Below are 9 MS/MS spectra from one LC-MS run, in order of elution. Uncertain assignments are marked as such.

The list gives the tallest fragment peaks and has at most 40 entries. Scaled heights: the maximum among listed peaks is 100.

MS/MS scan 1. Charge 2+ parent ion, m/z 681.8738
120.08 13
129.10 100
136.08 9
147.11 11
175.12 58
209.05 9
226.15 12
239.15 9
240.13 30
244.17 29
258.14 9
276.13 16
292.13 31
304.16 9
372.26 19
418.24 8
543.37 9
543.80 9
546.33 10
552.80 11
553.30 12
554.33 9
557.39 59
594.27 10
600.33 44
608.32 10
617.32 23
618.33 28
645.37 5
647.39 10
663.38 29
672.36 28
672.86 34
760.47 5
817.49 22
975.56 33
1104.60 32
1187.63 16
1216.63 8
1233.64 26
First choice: no reliable match

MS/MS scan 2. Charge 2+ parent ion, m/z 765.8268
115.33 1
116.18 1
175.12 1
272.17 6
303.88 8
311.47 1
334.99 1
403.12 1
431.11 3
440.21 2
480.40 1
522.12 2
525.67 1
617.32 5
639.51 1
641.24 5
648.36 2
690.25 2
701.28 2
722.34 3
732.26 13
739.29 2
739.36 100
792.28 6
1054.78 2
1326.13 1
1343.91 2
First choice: no reliable match

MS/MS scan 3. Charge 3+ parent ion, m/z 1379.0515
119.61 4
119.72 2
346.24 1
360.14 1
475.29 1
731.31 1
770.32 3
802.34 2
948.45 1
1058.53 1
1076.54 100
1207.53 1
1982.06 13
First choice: no confident match

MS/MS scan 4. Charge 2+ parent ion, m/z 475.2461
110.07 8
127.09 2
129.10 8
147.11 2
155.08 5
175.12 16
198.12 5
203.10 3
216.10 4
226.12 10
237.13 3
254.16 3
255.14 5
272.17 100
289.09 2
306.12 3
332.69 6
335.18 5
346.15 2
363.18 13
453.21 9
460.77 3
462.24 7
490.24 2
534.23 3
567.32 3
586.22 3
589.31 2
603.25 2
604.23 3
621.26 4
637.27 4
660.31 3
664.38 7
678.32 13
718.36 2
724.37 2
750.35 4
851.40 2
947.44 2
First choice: unidentified

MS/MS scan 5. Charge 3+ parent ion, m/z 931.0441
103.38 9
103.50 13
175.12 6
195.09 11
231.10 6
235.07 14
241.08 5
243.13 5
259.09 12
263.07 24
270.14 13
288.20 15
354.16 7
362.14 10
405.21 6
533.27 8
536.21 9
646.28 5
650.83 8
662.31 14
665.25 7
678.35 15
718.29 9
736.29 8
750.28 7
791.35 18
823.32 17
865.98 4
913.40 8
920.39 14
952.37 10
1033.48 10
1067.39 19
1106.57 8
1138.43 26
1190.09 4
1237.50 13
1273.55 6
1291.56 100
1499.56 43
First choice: not identified

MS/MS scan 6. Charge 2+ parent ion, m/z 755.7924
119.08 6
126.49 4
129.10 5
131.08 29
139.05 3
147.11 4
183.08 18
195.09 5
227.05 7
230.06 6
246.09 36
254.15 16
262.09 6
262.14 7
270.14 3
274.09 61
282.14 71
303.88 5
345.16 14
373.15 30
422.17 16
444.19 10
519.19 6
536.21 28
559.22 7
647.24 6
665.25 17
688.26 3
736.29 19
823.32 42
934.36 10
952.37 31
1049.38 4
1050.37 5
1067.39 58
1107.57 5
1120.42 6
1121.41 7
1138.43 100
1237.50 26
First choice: no peptide assigned

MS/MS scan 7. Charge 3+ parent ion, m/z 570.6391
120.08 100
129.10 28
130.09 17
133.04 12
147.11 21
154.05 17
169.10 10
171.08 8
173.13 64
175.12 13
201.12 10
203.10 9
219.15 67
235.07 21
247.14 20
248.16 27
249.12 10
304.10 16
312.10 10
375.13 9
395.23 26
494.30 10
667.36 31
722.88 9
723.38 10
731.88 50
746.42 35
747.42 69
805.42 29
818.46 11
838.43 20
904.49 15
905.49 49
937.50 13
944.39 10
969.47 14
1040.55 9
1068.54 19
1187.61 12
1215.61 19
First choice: none found

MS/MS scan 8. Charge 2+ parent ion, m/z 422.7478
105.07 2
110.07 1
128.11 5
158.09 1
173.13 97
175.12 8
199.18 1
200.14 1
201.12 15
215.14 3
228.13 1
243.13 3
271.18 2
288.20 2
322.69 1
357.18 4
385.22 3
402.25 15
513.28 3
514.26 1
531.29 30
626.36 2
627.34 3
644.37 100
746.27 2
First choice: SILENLR
Assignment confidence: probable
Molecular formula: C36H65N11O12
Precursor mass error: -0.4 ppm
Bonds covered: 5 of 6
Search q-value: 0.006
Protein match: Fibrinogen beta chain (FGB, P02675)
Residues the ladder does not order: S1-I2
What each peak is:
158.09 y1-NH3
173.13 a2
175.12 y1
200.14 int(NL-CO)
201.12 b2
215.14 int(LE-CO)
228.13 int(NL)
243.13 int(LE)
271.18 y2-NH3
288.20 y2
322.69 y5(2+)
357.18 int(LEN)
385.22 y3-NH3
402.25 y3
513.28 y4-H2O
514.26 y4-NH3
531.29 y4
626.36 y5-H2O
627.34 y5-NH3
644.37 y5

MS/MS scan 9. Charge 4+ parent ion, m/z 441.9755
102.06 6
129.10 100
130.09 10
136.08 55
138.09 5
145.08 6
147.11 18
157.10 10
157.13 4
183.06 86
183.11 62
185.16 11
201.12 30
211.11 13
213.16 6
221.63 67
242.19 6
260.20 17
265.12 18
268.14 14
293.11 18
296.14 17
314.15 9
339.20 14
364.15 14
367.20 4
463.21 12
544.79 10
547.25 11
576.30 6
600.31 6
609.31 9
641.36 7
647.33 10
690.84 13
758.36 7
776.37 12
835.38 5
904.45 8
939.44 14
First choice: unassigned

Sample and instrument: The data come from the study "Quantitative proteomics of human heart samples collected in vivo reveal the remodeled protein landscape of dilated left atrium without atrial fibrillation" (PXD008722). Sample species: Homo sapiens. The sample: material: right atrium biopsy; clinical group: mitral valve regurgitation; fraction: 3. Protease for the digest: trypsin. Spectra were recorded on Q Exactive using HCD fragmentation.